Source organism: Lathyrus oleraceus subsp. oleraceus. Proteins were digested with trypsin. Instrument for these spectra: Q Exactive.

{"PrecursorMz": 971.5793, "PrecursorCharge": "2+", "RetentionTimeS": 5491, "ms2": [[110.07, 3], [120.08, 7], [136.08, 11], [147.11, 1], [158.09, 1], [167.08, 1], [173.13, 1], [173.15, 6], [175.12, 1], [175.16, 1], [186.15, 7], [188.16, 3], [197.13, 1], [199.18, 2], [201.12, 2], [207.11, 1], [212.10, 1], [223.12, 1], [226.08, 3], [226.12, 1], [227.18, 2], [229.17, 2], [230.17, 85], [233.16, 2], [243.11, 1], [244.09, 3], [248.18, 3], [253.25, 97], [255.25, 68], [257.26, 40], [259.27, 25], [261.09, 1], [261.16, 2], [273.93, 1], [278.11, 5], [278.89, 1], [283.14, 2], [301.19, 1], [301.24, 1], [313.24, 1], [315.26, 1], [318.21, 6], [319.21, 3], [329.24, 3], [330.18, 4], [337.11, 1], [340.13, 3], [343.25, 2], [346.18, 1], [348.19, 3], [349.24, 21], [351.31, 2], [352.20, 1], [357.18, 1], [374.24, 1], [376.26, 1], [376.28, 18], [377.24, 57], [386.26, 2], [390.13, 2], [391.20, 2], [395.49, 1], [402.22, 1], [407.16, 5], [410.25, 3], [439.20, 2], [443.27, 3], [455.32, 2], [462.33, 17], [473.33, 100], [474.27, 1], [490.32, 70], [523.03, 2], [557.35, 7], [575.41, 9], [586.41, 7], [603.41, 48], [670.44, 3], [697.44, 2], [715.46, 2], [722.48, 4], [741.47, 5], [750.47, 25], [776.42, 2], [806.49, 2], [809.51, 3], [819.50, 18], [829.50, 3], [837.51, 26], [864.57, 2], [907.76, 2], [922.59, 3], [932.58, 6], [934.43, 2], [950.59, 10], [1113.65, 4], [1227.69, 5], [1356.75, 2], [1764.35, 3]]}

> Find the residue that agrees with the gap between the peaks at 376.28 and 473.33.
The gap amounts to 97.05; the matching residue is proline (P) at residue mass 97.05.

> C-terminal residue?
Lysine, symbol K.

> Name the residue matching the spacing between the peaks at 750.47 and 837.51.
The spacing comes out at 87.04. That corresponds to serine (S), residue mass 87.03.

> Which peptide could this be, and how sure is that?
{"(tmt)-FLIFSLYNEIPK(tmt)": "confident, 99%"}

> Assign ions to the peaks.
* 376.28 = y1 +K(tmt)
* 473.33 = y2 +P
* 586.41 = y3 +I
* 715.46 = y4 +E
* 829.50 = y5 +N
* 377.24 = b1 +(tmt)-F
* 490.32 = b2 +L
* 603.41 = b3 +I
* 750.47 = b4 +F
* 837.51 = b5 +S
* 950.59 = b6 +L
* 1113.65 = b7 +Y
* 1227.69 = b8 +N
* 1356.75 = b9 +E
* 455.32 = y2-H2O
* 697.44 = y4-H2O
* 819.50 = b5-H2O
* 932.58 = b6-H2O
* 349.24 = a1
* 462.33 = a2
* 575.41 = a3
* 722.48 = a4
* 809.51 = a5
* 922.59 = a6
* 173.13 = int(SL-CO)
* 199.18 = int(LI-CO)
* 201.12 = int(SL)
* 226.08 = int(NE-H2O)
* 227.18 = int(LI)
* 233.16 = int(IF-CO)
* 244.09 = int(NE)
* 261.16 = int(IF)
* 278.11 = int(YN)
* 330.18 = int(IFS-H2O)
* 348.19 = int(IFS)
* 357.18 = int(NEI)
* 374.24 = int(LIF)
* 391.20 = int(LYN)
* 407.16 = int(YNE)
* 120.08 = imm(F)
* 136.08 = imm(Y)
* 230.17 = whole tag

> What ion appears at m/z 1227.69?
The identity of the m/z 1227.69 peak is b8: the first 8 residues (FLIFSLYN), charge 1+.